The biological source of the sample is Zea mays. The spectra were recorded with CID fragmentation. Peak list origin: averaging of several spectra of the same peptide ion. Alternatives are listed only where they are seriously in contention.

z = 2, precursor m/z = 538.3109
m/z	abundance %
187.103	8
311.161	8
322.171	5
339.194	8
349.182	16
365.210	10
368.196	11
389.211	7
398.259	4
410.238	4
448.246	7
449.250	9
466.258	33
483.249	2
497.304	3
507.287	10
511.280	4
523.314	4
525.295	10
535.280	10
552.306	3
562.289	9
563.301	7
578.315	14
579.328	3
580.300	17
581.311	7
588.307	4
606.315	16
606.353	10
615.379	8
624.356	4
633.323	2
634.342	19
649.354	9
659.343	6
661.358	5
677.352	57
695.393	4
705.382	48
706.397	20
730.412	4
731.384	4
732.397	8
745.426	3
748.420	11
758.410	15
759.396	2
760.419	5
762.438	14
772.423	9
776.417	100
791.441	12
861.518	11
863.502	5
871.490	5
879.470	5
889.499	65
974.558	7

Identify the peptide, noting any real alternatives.
VPPATPAAALPA
Probability correct: 99%

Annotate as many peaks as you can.
187.103: y2, 311.161: PAAA internal, 365.210: b4, 448.246: b5-H2O, 466.258: b5, 535.280: PPATPA internal, 563.301: b6, 606.353: a7, 634.342: b7, 705.382: b8, 706.397: b8 isotope, 748.420: a9, 758.410: b9-H2O, 776.417: b9, 871.490: b10-H2O, 879.470: y10, 889.499: b10

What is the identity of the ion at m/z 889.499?
The annotation at m/z 889.499 is b10, which stands for the first 10 residues (VPPATPAAAL), charge 1+.

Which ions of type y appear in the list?
y2 and y10.